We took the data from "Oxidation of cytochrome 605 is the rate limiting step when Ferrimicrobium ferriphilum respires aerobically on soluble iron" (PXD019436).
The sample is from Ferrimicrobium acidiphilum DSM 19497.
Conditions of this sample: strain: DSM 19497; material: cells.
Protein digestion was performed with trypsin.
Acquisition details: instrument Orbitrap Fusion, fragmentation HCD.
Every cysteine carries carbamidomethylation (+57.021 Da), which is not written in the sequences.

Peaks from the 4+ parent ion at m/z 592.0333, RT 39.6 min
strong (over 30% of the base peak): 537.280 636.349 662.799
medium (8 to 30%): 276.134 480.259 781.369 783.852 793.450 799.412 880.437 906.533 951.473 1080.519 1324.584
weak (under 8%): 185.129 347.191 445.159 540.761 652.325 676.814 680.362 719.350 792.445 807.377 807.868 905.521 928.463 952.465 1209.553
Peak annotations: 480.259 is y4 | 537.280 is y5 +G | 636.349 is y6 +V | 799.412 is y7 +Y | 928.463 is y8 +E | 185.129 is b2 +IA | 652.325 is b6 | 781.369 is b7 +E | 880.437 is b8 +V | 951.473 is b9 +A | 1080.519 is b10 +E | 540.761 is b10^2 | 1209.553 is b11 +E | 1324.584 is b12 +D | 662.799 is b12^2 | 445.159 is internal-AEED
First choice: IAAHQMEVAEEDLEYVGASFR (prob. 0.99)
Mods: none
Formula: C103H157N27O35S
Calculated monoisotopic mass: 2364.1056 Da
Matched intensity: 75%
Observed mass: 2364.104 Da
Residues the ladder does not order: I1-A2, A3-M6, A18-R21